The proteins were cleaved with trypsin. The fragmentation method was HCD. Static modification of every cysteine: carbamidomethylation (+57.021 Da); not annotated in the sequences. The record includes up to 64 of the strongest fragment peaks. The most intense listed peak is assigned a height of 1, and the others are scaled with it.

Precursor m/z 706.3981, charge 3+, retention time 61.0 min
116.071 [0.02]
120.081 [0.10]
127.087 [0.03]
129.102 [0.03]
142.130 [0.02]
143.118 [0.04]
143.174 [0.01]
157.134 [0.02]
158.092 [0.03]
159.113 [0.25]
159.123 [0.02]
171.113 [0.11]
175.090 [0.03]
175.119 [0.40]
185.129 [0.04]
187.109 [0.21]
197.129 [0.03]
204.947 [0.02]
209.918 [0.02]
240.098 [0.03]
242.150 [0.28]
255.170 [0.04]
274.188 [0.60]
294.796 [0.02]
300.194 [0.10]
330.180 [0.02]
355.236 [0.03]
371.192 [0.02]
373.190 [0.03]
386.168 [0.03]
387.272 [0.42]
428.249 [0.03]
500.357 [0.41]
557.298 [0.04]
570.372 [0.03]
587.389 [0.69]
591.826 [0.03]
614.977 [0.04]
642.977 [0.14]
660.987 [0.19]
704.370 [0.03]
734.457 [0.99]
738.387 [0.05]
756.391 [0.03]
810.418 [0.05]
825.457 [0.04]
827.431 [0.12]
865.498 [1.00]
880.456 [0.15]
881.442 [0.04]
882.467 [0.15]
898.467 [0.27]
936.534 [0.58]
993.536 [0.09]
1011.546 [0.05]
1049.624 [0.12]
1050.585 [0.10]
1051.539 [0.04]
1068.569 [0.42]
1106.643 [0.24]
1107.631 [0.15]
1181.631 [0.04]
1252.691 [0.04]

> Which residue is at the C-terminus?
Arginine (R)

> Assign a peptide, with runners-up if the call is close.
SVIQEQAAALGLAMFSLLVR
Match confidence: very high

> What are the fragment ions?
120.081 (immonium F); 143.118 (LG-CO internal); 157.134 (AL-CO internal); 158.092 (y1-NH3); 159.113 (a2); 171.113 (LG internal); 175.119 (y1); 185.129 (AL internal); 187.109 (b2); 242.150 (IQ internal); 274.188 (y2); 300.194 (b3); 355.236 (ALGL internal); 371.192 (IQE internal); 373.190 (GLAM internal); 386.168 (QEQ internal); 387.272 (y3); 428.249 (b4); 500.357 (y4); 557.298 (b5); 587.389 (y5); 734.457 (y6); 756.391 (b7); 827.431 (b8); 865.498 (y7); 880.456 (b9-H2O); 881.442 (b9-NH3); 898.467 (b9); 936.534 (y8); 993.536 (b10-H2O); 1011.546 (b10); 1049.624 (y9); 1051.539 (b11-NH3); 1068.569 (b11); 1106.643 (y10); 1252.691 (b13)

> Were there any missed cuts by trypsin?
Zero.